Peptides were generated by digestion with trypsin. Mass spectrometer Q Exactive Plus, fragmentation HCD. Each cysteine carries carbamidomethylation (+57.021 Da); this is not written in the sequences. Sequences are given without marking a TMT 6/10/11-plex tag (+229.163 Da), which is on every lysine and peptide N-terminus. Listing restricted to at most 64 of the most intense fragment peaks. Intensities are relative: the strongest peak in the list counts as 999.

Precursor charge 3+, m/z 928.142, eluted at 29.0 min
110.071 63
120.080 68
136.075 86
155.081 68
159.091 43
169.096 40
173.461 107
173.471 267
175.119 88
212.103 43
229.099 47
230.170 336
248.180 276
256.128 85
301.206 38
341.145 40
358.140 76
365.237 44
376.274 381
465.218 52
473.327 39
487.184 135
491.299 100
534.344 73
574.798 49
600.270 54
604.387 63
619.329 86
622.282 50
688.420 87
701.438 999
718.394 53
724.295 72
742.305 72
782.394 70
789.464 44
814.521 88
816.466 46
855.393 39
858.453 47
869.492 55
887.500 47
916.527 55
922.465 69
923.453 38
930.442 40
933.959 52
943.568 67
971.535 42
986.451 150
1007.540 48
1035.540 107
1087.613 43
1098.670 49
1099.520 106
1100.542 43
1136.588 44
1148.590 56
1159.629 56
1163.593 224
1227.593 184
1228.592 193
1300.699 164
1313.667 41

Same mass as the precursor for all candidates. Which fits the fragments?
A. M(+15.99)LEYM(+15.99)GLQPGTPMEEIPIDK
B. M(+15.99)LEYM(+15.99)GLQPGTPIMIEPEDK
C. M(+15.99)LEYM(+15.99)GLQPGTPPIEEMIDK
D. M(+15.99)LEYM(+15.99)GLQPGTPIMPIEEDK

A = M(+15.99)LEYM(+15.99)GLQPGTPMEEIPIDK. b and y ions matched in the spectrum: 11 for A, 8 for B, 9 for C and 8 for D.

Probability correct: 0.99
Explained peaks:
  701.438 y_4
  376.274 y_1
  230.170 tag ion
  1163.593 b_8-CH4SO
  1228.592 b_8 13C
  1227.593 b_8
  1300.699 y_9
  986.451 b_6
  487.184 PMEE internal
  1035.540 b_7-CH4SO
  491.299 y_2
  814.521 y_5
  136.075 imm(Y)
  619.329 b_3
  256.128 PGT internal
  358.140 PME internal
  782.394 b_4
  922.465 precursor-NH3³⁺
  155.081 PG internal
  943.568 y_6
  604.387 y_3
  600.270 PMEEI internal
  718.394 b_4-CH4SO
  229.099 PM internal